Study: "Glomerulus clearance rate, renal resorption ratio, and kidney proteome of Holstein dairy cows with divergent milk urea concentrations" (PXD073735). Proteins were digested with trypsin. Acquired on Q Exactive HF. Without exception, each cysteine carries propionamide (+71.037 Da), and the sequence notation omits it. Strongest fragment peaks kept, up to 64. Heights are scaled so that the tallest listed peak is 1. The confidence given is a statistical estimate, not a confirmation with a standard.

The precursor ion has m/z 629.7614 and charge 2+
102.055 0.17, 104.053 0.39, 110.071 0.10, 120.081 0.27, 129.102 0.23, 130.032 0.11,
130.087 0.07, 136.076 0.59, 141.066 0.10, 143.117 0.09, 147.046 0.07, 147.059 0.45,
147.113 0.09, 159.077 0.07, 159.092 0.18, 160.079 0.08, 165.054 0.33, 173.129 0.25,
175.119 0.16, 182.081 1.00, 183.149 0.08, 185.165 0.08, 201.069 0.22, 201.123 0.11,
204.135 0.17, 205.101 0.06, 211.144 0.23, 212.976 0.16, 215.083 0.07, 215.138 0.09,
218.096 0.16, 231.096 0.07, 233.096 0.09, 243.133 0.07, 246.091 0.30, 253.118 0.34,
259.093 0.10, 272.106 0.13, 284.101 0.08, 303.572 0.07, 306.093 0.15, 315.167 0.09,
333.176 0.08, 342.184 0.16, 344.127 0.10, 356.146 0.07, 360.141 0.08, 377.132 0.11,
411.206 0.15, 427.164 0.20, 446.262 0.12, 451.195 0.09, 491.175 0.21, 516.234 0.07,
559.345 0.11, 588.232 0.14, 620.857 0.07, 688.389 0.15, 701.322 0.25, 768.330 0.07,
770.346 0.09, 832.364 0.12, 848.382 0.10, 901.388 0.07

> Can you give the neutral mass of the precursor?
The m/z less the proton mass (1.00728), all multiplied by 2, is 1257.508 Da.

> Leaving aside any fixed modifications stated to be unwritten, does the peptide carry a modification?
Nope.

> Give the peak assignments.
182.081 y1, 253.118 y2, 427.164 y3, 768.330 y6, 233.096 b2, 491.175 b4, 588.232 b5, 701.322 b6, 832.364 b7, 215.083 b2-H2O, 344.127 b3-H2O, 205.101 a2, 342.184 int(PLM), 356.146 int(EEP), 360.141 int(TEE), 377.132 int(MCA), 516.234 int(PLMC), 102.055 Imm-E, 104.053 Imm-M, 136.076 Imm-Y

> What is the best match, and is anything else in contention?
MTEEPLMCAY, probability 0.99

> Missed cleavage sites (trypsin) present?
Zero.